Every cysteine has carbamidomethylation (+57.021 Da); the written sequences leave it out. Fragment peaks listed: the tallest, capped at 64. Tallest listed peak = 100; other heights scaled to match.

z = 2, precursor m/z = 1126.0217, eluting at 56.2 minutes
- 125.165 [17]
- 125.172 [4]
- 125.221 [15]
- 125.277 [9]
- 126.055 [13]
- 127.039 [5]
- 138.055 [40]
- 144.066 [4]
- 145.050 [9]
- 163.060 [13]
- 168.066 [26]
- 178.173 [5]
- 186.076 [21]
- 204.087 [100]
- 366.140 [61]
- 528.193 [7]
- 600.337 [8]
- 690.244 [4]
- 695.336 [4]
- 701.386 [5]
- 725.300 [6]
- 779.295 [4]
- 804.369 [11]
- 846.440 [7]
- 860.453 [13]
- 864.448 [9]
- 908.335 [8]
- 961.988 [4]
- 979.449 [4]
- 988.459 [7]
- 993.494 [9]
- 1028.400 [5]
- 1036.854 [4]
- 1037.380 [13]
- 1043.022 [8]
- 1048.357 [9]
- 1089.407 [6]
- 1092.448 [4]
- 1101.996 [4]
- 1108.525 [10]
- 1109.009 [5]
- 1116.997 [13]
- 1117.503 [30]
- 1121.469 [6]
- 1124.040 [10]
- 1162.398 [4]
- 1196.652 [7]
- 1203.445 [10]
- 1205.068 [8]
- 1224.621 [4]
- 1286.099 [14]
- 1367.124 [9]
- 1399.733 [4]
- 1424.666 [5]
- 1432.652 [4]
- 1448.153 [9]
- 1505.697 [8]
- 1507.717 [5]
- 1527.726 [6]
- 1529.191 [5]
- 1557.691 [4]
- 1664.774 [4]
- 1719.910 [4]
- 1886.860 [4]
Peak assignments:
695.336: y5
979.449: y17-H2O 2+
988.459: y17 2+
1117.503: p-NH3 2+
1224.621: y10
1424.666: b13-NH3
1527.726: y13
1664.774: y14
Top candidate: FQSSHHSTDITSLDQ[Deamidated]YVER (0.50); something else (0.50)

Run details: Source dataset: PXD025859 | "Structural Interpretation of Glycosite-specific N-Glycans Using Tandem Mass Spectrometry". Sample conditions: organism: Mus musculus; material: brain; treatment: sialidase. The proteins underwent trypsin digestion. Mass spectrometer Orbitrap Fusion Lumos, fragmentation HCD.